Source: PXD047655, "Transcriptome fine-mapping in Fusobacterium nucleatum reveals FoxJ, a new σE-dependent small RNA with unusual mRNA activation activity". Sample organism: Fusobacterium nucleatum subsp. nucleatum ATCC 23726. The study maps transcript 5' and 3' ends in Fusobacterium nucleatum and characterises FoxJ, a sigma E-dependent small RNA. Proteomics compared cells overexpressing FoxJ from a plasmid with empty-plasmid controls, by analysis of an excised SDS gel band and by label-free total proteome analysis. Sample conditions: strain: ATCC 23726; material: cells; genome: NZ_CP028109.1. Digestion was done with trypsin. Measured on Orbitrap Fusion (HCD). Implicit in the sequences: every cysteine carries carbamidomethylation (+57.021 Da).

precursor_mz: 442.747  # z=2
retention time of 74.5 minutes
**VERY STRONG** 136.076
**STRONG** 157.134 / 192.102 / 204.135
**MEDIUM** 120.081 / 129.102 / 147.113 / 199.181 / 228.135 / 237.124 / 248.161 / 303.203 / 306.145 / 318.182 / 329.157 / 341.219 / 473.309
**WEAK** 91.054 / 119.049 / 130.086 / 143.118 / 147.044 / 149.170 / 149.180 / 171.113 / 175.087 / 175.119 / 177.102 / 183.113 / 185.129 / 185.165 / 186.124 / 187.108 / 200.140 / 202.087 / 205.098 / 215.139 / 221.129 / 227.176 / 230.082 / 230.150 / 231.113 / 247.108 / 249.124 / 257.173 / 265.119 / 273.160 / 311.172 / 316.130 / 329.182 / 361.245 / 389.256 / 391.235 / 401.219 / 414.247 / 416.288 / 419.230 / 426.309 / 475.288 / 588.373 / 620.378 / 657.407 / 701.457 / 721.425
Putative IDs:
1. YTFGLVGK (0.99)
Chemical formula: C43H65N9O11; Theoretical neutral mass: 883.4804 Da; Intensity explained: 56%; Backbone bonds with an ion: 7 of 7; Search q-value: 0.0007; Organism: Fusobacterium nucleatum; Observed mass: 883.479 Da; Order taken from the database: none
Marked peaks: 120.081 = F immonium; 129.102 = y1-H2O; 130.086 = y1-NH3; 136.076 = Y immonium; 143.118 = internal GL-CO; 147.113 = y1; 171.113 = internal GL; 177.102 = internal FG-CO; 186.124 = y2-H2O; 187.108 = y2-NH3; 204.135 = y2; 205.098 = internal FG; 221.129 = internal TF-CO; 231.113 = internal TF-H2O; 237.124 = a2; 247.108 = b2-H2O; 249.124 = internal TF; 265.119 = b2; 303.203 = y3; 306.145 = internal TFG; 318.182 = internal FGL; 416.288 = y4; 419.230 = internal TFGL; 473.309 = y5; 620.378 = y6; 721.425 = y7